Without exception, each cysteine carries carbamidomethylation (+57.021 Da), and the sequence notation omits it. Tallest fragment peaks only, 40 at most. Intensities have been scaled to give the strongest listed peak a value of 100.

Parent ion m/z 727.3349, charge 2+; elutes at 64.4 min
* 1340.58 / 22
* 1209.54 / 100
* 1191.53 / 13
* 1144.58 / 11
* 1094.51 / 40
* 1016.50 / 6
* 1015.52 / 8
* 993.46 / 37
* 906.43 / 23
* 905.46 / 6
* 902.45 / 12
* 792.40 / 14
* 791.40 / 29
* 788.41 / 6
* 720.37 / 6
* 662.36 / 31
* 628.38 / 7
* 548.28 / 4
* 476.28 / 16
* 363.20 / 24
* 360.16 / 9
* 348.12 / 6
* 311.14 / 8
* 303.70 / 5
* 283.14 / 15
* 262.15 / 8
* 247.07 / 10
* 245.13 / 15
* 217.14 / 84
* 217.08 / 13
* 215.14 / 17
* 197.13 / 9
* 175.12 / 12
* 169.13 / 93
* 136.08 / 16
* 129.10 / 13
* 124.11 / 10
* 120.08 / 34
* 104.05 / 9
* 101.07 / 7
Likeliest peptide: IMDTSDEWITSR
Estimated probability: 0.99
Close rivals: -
Elemental formula: C61H96N16O23S
Calculated mass: 1452.6555 Da
Matched intensity: 65%
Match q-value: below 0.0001
Species: Streptococcus mutans
Measured neutral mass: 1452.655 Da
Order not fixed by the main ion series: none
Assigned peaks:
* 1340.58 / 22 (y(11))
* 1209.54 / 100 (y(10))
* 1191.53 / 13 (y(10)-H2O)
* 1144.58 / 11 (unassigned)
* 1094.51 / 40 (y(9))
* 1016.50 / 6 (unassigned)
* 1015.52 / 8 (unassigned)
* 993.46 / 37 (y(8))
* 906.43 / 23 (y(7))
* 905.46 / 6 (unassigned)
* 902.45 / 12 (unassigned)
* 792.40 / 14 (unassigned)
* 791.40 / 29 (y(6))
* 788.41 / 6 (unassigned)
* 720.37 / 6 (unassigned)
* 662.36 / 31 (y(5))
* 628.38 / 7 (unassigned)
* 548.28 / 4 (unassigned)
* 476.28 / 16 (y(4))
* 363.20 / 24 (y(3))
* 360.16 / 9 (b(3))
* 348.12 / 6 (int(MDT))
* 311.14 / 8 (unassigned)
* 303.70 / 5 (unassigned)
* 283.14 / 15 (unassigned)
* 262.15 / 8 (y(2))
* 247.07 / 10 (int(MD))
* 245.13 / 15 (b(2))
* 217.14 / 84 (a(2))
* 217.08 / 13 (int(DT))
* 215.14 / 17 (int(IT))
* 197.13 / 9 (int(IT-H2O))
* 175.12 / 12 (y(1))
* 169.13 / 93 (unassigned)
* 136.08 / 16 (unassigned)
* 129.10 / 13 (unassigned)
* 124.11 / 10 (unassigned)
* 120.08 / 34 (unassigned)
* 104.05 / 9 (immonium M)
* 101.07 / 7 (unassigned)

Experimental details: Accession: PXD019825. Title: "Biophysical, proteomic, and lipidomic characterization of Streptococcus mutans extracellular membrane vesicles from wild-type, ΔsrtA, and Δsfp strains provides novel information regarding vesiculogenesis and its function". Taxon: Streptococcus mutans serotype C. Recorded for this sample: material: cytoplasmic membrane; medium: Terleckyj defined medium; genotype: sfp deletion. Digestion of the proteins employed trypsin. Recorded on Q Exactive HF.